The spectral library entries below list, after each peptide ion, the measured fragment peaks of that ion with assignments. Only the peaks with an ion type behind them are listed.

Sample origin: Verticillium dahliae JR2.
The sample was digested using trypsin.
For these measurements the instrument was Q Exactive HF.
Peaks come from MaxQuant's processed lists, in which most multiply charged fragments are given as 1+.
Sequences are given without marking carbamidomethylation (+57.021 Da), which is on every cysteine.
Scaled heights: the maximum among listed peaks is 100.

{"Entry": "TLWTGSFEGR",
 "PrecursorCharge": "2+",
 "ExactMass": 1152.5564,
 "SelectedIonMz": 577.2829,
 "peak_list": [[159.092, 67, "Imm-W"], [175.118, 7, "y1"], [187.144, 100, "a2"], [197.128, 2, "b2-H2O"], [215.139, 26, "b2"], [232.140, 18, "y2"], [260.139, 7, "int(WT-CO)"], [288.133, 15, "int(WT)"], [401.218, 3, "b3"], [508.253, 4, "y4"], [595.283, 11, "y5"], [652.305, 58, "y6"], [753.352, 69, "y7"], [939.433, 86, "y8"]]}
Estimated confidence: almost certain

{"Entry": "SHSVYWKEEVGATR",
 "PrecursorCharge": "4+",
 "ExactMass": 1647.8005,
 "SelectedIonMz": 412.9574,
 "peak_list": [[129.066, 4, "int(GA)"], [136.076, 70, "Imm-Y"], [158.092, 10, "y1-NH3"], [159.092, 22, "Imm-W"], [175.119, 35, "y1"], [197.104, 6, "a2"], [207.088, 2, "b2-H2O"], [225.098, 61, "b2"], [259.092, 3, "int(EE)"], [259.140, 12, "y2-NH3"], [276.167, 48, "y2"], [294.119, 14, "b3-H2O"], [312.129, 14, "b3"], [315.182, 7, "int(WK)"], [347.204, 29, "y3"], [386.213, 8, "y4-H2O"], [387.195, 4, "y4-NH3"], [393.188, 24, "b4-H2O"], [404.225, 100, "y4"], [411.198, 15, "b4"], [444.222, 3, "int(WKE)"], [546.271, 3, "a5"], [556.251, 4, "b5-H2O"], [574.259, 15, "b5"], [742.335, 3, "b6-H2O"], [760.341, 8, "b6"]]}
Estimated confidence: almost certain

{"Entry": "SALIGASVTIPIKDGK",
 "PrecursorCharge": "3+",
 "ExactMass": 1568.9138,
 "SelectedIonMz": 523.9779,
 "peak_list": [[129.066, 5, "int(GA)"], [129.102, 35, "y1-H2O"], [130.086, 5, "y1-NH3"], [131.082, 41, "a2"], [143.118, 7, "int(IG-CO)"], [147.113, 8, "y1"], [159.076, 42, "b2"], [171.113, 10, "int(IG)"], [173.129, 19, "int(VT-CO)"], [183.113, 5, "int(VT-H2O)"], [183.149, 6, "int(IP-CO)"], [187.108, 10, "y2-NH3"], [187.144, 8, "int(TI-CO)"], [198.088, 9, "int(GAS-H2O)"], [199.181, 31, "int(LI-CO)"], [201.123, 13, "int(VT)"], [204.135, 21, "y2"], [211.144, 7, "int(IP)"], [215.139, 7, "int(TI)"], [216.098, 14, "int(GAS)"], [227.175, 5, "int(LI)"], [242.149, 6, "int(IGA)"], [270.144, 7, "int(SVT-H2O)"], [272.161, 47, "b3"], [288.155, 5, "int(SVT)"], [319.161, 11, "y3"], [339.239, 9, "int(PIK)"], [429.247, 3, "y4-H2O"], [447.257, 15, "y4"], [454.267, 16, "int(PIKD)"], [511.286, 9, "int(PIKDG)"], [639.381, 8, "y6-H2O"], [657.393, 100, "y6"], [770.474, 12, "y7"], [871.528, 31, "y8"], [1185.681, 3, "y12"]]}
Estimated confidence: almost certain